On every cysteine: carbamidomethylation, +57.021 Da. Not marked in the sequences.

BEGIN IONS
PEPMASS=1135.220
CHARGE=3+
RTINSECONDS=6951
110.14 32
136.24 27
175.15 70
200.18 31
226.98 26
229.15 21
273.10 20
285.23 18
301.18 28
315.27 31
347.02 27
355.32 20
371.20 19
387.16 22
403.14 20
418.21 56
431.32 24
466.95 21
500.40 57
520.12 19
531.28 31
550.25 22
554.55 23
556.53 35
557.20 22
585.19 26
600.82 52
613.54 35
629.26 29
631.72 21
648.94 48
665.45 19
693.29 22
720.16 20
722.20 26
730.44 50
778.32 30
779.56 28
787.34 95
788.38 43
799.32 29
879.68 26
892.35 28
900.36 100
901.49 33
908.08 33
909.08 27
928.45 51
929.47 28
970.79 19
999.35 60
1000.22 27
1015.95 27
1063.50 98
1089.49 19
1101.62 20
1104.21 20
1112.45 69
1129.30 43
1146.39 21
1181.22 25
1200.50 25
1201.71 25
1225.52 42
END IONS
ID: [+43.0058]-AEDRDAVEALLAQYGLADCVHYLGQALAGDR (40%); alternatively anything else (60%)
Measured neutral mass: 3402.638 Da
Fragment ions: 110.14 -> immonium H | 175.15 -> y_1 | 273.10 -> y_2-NH3 | 347.02 -> y_3 | 418.21 -> y_4 | 531.28 -> y_5 | 557.20 -> b_10++ | 585.19 -> y_6-NH3 | 600.82 -> y_11++ | 730.44 -> y_7 | 787.34 -> y_8 | 788.38 -> y_8 isotope | 892.35 -> b_24+++ | 900.36 -> y_9 | 901.49 -> y_9 isotope | 1015.95 -> y_28+++ | 1063.50 -> y_10 | 1089.49 -> y_20++ | 1129.30 -> prec-H2O+++ | 1146.39 -> y_21++ | 1200.50 -> y_11

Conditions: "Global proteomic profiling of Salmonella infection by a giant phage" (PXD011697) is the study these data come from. organism=Salmonella phage SPN3US. Sample conditions: material: cells; medium: M9CA medium with glucose. Peptides were produced with trypsin as the protease. Mass spectrometer: Orbitrap Fusion Lumos. MS2 resolution: low (0.5 m/z tolerance).